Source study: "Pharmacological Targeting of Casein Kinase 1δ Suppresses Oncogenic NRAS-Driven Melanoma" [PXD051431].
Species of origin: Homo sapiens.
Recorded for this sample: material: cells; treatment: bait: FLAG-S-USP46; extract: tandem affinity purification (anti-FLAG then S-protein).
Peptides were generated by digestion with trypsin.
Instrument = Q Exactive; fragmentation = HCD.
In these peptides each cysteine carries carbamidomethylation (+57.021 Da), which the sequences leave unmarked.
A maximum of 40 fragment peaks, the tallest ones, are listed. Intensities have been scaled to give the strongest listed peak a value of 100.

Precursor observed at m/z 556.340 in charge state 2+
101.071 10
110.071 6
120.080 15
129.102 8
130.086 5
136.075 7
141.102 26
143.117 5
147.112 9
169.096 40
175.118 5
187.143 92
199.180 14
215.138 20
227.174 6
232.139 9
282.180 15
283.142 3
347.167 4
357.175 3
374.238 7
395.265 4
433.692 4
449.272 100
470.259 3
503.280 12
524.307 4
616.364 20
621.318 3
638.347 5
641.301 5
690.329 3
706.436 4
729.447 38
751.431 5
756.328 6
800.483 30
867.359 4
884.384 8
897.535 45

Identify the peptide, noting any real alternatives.
TLPALLENLK (high)

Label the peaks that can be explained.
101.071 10 none
110.071 6 none
120.080 15 none
129.102 8 y1-H2O
130.086 5 y1-NH3
136.075 7 none
141.102 26 internal PA-CO
143.117 5 none
147.112 9 y1
169.096 40 internal PA
175.118 5 none
187.143 92 a2
199.180 14 internal LL-CO
215.138 20 b2
227.174 6 internal LL
232.139 9 none
282.180 15 internal LPA
283.142 3 none
347.167 4 none
357.175 3 internal LEN
374.238 7 y3
395.265 4 internal LPAL
433.692 4 none
449.272 100 y8(2+)
470.259 3 internal LLEN
503.280 12 y4
524.307 4 internal PALLE
616.364 20 y5
621.318 3 none
638.347 5 internal PALLEN
641.301 5 none
690.329 3 none
706.436 4 none
729.447 38 y6
751.431 5 none
756.328 6 none
800.483 30 y7
867.359 4 none
884.384 8 none
897.535 45 y8

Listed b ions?
b2.

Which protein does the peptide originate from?
Transferrin receptor protein 1 (TFRC, P02786), residues 708 to 717.

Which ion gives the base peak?
m/z 449.272: y8(2+), the last 8 residues (PALLENLK), charge 2+.